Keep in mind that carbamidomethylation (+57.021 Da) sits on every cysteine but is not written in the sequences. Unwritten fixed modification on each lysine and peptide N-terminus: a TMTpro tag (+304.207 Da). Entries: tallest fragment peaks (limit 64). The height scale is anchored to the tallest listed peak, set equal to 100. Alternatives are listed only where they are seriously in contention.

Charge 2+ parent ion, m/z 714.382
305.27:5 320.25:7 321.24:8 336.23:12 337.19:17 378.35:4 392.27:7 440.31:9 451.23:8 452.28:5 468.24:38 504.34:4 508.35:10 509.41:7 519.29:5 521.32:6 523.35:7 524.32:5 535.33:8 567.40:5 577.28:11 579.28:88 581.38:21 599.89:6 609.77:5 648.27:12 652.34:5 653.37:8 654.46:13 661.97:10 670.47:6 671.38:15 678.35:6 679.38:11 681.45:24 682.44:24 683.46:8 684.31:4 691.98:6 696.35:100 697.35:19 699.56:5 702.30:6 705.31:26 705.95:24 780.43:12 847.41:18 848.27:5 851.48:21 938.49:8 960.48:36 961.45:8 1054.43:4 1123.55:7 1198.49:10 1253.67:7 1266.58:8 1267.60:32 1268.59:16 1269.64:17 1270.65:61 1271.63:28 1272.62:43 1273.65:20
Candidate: YLQAASNNSR
Probability correct: 99%
Chemical formula: C54[13C]7H99N17[15N]2O20 | Protein's organism: Homo sapiens | Observed mass: 1426.749 Da | Order not shown by the fragments: Q3-A4, N7-S9
Peak identities: {"468.24": "b1", "960.48": "y9", "705.31": "precursor-H2O++", "681.45": "a3", "851.48": "b5", "581.38": "b2", "847.41": "y8", "780.43": "b4", "648.27": "y6", "577.28": "y5", "440.31": "a1", "938.49": "b6", "961.45": "y9 iso1", "1253.67": "b9", "702.30": "y7-NH3", "848.27": "y8 iso1"}

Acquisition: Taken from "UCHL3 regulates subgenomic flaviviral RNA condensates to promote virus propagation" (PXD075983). This sample is of Homo sapiens origin. Conditions of this sample: strain: HEK293; material: streptavidin pulldown of cell lysate; extract: biotinylated proteins (BASU proximity labelling, streptavidin enrichment); mixed conditions: ZIKV sfRNA-BoxB or control RNA motif, Zika virus or mock infection. Cleaved with trypsin. Instrument: Q Exactive HF, CID. Fragment m/z values are accurate only to about 0.5.